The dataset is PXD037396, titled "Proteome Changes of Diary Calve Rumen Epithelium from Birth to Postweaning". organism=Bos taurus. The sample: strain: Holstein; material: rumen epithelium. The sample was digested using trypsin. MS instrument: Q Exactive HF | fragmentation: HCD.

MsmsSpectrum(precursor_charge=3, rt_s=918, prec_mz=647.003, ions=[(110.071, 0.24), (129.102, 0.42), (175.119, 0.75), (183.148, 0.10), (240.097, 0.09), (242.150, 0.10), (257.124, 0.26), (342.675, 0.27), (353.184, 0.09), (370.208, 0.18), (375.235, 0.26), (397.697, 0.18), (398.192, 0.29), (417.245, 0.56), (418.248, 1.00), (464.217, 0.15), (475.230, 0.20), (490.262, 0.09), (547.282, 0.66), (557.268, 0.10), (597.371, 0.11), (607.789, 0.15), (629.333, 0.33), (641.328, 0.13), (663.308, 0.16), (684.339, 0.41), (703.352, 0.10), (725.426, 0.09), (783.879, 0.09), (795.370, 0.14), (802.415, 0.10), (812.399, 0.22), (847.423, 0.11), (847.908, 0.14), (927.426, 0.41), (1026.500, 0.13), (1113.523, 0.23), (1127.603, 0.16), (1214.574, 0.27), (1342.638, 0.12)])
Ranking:
* KVQQLQTSVDQHGDSLR (confidence 0.99)
Modifications: none; Formula: C80H135N27O29; Calculated monoisotopic mass: 1937.9919 Da; Bonds covered: 11 of 16; Source protein: KRT4 protein (KRT4, A4IFP2); Species: Bos taurus; Measured neutral mass: 1937.987 Da
Fragment ions:
y1+ 175.119
y3+ 375.235
y4+ 490.262
y5+ 547.282
y6+ 684.339
y6++ 342.675
y7+ 812.399
y8+ 927.426
y8++ 464.217
y9+ 1026.500
y10+ 1113.523
y10++ 557.268
y11+ 1214.574
y11++ 607.789
y12+ 1342.638
b5+ 597.371
b6+ 725.426
b10+ 1127.603
y7-NH3+ 795.370
y7-H2O++ 397.697
y7-NH3++ 398.192
y12-NH3++ 663.308
y14-NH3++ 783.879
y15-H2O++ 847.423
y15-NH3++ 847.908
precursor-NH3+++ 641.328
internal QL 242.150
internal QQ 257.124
internal QQL 370.208
Imm-H 110.071